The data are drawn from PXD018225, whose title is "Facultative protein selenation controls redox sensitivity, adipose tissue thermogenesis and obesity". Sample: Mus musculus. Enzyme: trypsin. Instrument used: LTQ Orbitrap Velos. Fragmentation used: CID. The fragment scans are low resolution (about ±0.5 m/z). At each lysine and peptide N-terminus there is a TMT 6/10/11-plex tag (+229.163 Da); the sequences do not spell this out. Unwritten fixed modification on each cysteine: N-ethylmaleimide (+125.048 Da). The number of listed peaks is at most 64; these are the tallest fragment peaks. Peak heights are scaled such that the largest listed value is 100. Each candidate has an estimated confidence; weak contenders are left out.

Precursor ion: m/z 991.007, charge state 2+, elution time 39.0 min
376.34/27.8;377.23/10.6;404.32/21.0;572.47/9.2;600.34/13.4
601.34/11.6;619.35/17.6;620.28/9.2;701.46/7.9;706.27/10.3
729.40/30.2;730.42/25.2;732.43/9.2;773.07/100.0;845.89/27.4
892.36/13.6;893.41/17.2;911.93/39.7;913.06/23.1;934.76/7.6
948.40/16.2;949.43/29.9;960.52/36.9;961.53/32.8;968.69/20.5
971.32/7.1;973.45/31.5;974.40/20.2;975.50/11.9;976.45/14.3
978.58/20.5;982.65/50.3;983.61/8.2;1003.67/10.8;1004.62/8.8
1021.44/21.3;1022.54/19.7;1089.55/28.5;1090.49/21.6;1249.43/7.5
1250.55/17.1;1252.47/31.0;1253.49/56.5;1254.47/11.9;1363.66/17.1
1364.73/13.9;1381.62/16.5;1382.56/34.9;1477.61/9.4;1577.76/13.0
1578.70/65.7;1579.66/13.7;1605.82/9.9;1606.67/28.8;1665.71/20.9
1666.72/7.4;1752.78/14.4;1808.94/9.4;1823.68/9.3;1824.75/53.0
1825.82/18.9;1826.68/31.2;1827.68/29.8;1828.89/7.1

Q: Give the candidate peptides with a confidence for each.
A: SSPVEYECINEK - 99%

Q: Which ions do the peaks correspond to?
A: 376.34 y1 or a2; 404.32 b2; 572.47 a4; 600.34 b4; 619.35 y3; 620.28 y3+i; 701.46 a5; 729.40 b5; 732.43 y4; 892.36 b6; 960.52 y5; 1021.44 b7; 1089.55 y6; 1090.49 y6+i; 1249.43 b8; 1252.47 y7; 1363.66 y8-H2O; 1364.73 y8-H2O+i; 1381.62 y8; 1577.76 y10; 1605.82 b11

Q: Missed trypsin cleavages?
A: Missed sites: 0.